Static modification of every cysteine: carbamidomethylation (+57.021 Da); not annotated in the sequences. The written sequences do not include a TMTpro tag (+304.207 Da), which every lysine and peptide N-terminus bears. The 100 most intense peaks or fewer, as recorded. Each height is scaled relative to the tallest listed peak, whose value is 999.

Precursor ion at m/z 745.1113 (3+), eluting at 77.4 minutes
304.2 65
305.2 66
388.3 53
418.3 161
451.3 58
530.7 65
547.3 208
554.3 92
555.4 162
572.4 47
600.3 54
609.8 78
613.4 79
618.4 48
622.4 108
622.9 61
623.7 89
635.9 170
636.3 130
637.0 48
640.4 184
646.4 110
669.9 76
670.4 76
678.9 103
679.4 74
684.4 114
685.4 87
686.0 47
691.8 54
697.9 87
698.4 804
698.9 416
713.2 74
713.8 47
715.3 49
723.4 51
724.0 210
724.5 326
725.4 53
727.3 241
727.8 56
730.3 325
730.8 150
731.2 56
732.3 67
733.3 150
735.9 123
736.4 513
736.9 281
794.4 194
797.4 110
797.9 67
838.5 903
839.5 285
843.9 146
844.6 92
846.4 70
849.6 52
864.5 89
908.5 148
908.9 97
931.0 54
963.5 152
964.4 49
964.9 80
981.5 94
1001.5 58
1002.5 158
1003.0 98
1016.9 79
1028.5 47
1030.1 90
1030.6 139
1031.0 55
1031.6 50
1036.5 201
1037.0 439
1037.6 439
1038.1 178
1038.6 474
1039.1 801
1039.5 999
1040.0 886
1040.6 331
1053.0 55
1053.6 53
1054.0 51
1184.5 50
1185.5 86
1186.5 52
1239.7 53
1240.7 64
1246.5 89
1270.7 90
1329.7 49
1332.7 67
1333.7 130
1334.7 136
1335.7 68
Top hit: LEVSMVKPTPGLTPR (prob. 99%)
Formula: C88[13C]14H175N21[15N]4O27S; Calculated monoisotopic mass: 2232.3161 Da; Error: -1.8 ppm; Share of listed intensity explained: 28%; Residues whose order the peaks leave open: P8-T9, P10-L12
Explained peaks:
418.3	b1+
547.3	b2+
618.4	a3+
622.4	y6-H2O+
635.9	y9++
640.4	y6+
646.4	b3+
698.4	b7++
715.3	b4-H2O+
733.3	b4+
794.4	y12++
797.4	b9++
838.5	y8+
839.5	y8+ 13C
843.9	y13++
864.5	b5+
908.5	y14++
931.0	b12++
963.5	b6+
964.4	b6+ 13C
981.5	b13++
1030.6	b14++
1270.7	y9+

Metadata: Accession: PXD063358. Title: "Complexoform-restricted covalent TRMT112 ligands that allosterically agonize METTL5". The sample material stems from Homo sapiens. Sample details: strain: Ramos; material: cells; extract: streptavidin enrichment of probe-labelled proteins (protein-directed ABPP); method: TMT multiplex, MS3, Orbitrap; multiplexed conditions: DMSO or competitors FWG-1A, FWG-1B, FWG-2A, FWG-2B (50 µM, 3 h) followed by alkyne probes FWG-3A, FWG-3B, FWG-4A, FWG-4B (10 µM, 1 h); fraction: 10. The proteins were cleaved with trypsin. Fragmentation method: CID. Low-resolution MS/MS; allow 0.5 m/z on fragment masses.